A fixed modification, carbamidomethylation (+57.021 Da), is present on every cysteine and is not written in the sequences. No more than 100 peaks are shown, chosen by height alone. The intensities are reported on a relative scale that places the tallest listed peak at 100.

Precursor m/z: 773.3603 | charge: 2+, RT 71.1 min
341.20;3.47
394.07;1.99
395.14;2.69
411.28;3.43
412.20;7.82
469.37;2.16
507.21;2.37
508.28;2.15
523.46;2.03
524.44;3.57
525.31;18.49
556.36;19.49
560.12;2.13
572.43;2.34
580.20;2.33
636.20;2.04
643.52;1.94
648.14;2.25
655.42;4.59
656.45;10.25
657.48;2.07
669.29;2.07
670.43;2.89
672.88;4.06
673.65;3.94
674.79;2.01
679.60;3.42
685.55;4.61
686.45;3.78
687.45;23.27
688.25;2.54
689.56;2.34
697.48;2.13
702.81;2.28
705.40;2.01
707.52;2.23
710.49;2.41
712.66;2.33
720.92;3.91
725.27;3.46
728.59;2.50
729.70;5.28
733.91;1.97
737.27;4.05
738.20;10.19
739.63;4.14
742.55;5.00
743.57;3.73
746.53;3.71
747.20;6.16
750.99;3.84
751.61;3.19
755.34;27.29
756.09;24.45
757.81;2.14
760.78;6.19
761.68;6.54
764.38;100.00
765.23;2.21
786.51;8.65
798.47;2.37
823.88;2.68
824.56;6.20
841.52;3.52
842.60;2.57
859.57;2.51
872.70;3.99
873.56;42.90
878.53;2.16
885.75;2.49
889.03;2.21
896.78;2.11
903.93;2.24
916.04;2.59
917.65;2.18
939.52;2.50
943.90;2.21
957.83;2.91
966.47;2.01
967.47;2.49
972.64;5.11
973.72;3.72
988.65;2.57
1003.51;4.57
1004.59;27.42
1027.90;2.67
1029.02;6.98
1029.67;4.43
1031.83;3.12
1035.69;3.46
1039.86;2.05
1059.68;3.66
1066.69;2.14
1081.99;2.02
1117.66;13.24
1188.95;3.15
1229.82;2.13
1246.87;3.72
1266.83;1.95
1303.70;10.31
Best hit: QNGELMSVMSQGEK[+8.0142] [high, 99%]
Mods: a heavy SILAC label on K14
Precursor mass error: +0.4 ppm
Explained intensity: 51%
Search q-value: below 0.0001
Measured neutral mass: 1544.706 Da
Matched peaks:
411.28 b4-H2O+
412.20 b4-NH3+
469.37 y4+
524.44 b5-H2O+
525.31 b5-NH3+
556.36 y5+
655.42 b6-H2O+
656.45 b6-NH3+
657.48 b6-NH3+ isotope
670.43 y6-NH3+
687.45 y6+
688.25 y6+ isotope
764.38 p-H2O++
786.51 y7+
841.52 b8-H2O+
859.57 b8+
873.56 y8+
1004.59 y9+
1117.66 y10+
1303.70 y12+

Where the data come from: The analysed material came from Staphylococcus aureus subsp. aureus str. Newman. The peptides come from proteins digested with trypsin. For these spectra the fragmentation method was CID. Low-resolution MS/MS; allow 0.5 m/z on fragment masses.